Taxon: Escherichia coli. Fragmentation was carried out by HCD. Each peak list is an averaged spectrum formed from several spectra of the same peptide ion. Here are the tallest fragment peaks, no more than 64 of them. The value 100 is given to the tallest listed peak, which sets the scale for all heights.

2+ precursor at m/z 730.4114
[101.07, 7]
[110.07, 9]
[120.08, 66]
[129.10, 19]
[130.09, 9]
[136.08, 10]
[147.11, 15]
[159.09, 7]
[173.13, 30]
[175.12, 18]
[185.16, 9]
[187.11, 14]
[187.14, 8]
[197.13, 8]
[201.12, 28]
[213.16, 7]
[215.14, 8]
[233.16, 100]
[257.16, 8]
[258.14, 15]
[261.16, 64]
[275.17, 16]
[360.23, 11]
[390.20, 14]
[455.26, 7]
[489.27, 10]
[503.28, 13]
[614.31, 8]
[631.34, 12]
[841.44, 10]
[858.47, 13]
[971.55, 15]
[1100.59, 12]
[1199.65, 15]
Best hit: FIVELQVQLDQK [99%]
Molecular formula: C67H110N16O20 | Theoretical neutral mass: 1458.8082 Da | Matched intensity: 76% | Protein match: ATP-dependent Clp protease ATP-binding subunit ClpA (clpA, P0ABH9) | Position in protein: 665-676 | Residues the ladder does not order: F1-I2, Q6-V7
Peak annotations:
- 101.07: immonium Q
- 120.08: immonium F
- 129.10: y1-H2O
- 130.09: y1-NH3
- 147.11: y1
- 185.16: IV-CO internal
- 213.16: IV internal
- 233.16: a2
- 257.16: y2-H2O
- 258.14: y2-NH3
- 261.16: b2
- 275.17: y2
- 360.23: b3
- 390.20: y3
- 489.27: b4
- 503.28: y4
- 614.31: y5-NH3
- 631.34: y5
- 841.44: y7-NH3
- 858.47: y7
- 971.55: y8
- 1100.59: y9
- 1199.65: y10